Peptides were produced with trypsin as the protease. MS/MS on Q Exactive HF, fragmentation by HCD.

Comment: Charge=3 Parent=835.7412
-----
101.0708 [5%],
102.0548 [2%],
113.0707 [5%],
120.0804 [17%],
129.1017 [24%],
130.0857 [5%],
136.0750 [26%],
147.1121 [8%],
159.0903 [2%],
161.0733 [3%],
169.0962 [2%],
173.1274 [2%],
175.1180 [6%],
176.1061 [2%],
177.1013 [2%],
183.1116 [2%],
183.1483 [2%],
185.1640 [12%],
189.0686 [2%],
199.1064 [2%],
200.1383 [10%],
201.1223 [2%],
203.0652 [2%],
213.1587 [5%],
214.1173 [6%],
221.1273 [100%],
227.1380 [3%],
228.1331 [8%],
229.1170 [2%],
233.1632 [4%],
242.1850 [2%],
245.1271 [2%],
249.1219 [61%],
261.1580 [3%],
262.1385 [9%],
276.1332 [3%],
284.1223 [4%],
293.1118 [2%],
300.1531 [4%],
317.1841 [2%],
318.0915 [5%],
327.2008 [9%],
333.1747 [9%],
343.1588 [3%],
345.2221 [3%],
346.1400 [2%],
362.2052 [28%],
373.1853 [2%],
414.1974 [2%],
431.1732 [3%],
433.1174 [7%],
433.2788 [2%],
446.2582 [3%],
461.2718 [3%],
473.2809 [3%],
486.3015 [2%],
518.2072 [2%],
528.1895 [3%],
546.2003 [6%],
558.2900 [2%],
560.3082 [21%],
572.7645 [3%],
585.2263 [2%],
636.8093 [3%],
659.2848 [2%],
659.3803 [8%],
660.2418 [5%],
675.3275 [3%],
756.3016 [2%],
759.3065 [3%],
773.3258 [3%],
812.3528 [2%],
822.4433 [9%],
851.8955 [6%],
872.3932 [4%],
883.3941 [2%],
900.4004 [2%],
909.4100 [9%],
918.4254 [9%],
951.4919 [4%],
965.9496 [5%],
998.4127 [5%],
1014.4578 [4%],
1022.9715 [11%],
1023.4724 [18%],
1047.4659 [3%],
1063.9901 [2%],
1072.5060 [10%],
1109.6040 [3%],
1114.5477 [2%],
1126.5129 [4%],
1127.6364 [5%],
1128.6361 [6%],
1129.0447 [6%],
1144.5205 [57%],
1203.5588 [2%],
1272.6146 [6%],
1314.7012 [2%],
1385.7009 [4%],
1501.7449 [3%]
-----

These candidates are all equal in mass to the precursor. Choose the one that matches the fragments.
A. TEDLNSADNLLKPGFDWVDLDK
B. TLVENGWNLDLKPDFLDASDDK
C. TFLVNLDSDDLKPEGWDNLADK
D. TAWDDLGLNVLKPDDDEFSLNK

TFLVNLDSDDLKPEGWDNLADK, candidate C. Matched b and y fragment ions: 2 for A, 2 for B, 21 for C and 4 for D.

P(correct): 99%
Peak assignments:
- 102.0548: imm. E
- 120.0804: imm. F
- 129.1017: y1-H2O
- 130.0857: y1-NH3
- 147.1121: y1
- 159.0903: imm. W
- 185.1640: internal-LV-CO
- 200.1383: internal-NL-CO
- 201.1223: internal-LD-CO
- 203.0652: internal-DS
- 213.1587: internal-LV
- 214.1173: internal-VN
- 221.1273: a2
- 228.1331: internal-NL
- 229.1170: internal-LD
- 233.1632: internal-FL-CO
- 242.1850: internal-LK
- 249.1219: b2
- 261.1580: internal-FL
- 262.1385: y2
- 284.1223: internal-PEG
- 300.1531: internal-LAD
- 318.0915: internal-DSD
- 327.2008: internal-LVN
- 333.1747: y3
- 343.1588: internal-NLD
- 362.2052: b3
- 414.1974: internal-DNLA
- 431.1732: internal-LDSD
- 433.1174: internal-DSDD
- 433.2788: a4
- 446.2582: y4
- 461.2718: b4
- 558.2900: b5-NH3
- 572.7645: y10^2
- 585.2263: internal-PEGWD
- 636.8093: y11^2
- 675.3275: y6
- 851.8955: y15^2
- 900.4004: y16-H2O^2
- 909.4100: y16^2
- 918.4254: y8
- 965.9496: y17^2
- 1014.4578: y18-NH3^2
- 1022.9715: y18^2
- 1023.4724: y18^2 M+1
- 1047.4659: y9
- 1063.9901: y19-NH3^2
- 1072.5060: y19^2
- 1126.5129: y10-H2O
- 1129.0447: y20^2
- 1144.5205: y10
- 1272.6146: y11
- 1385.7009: y12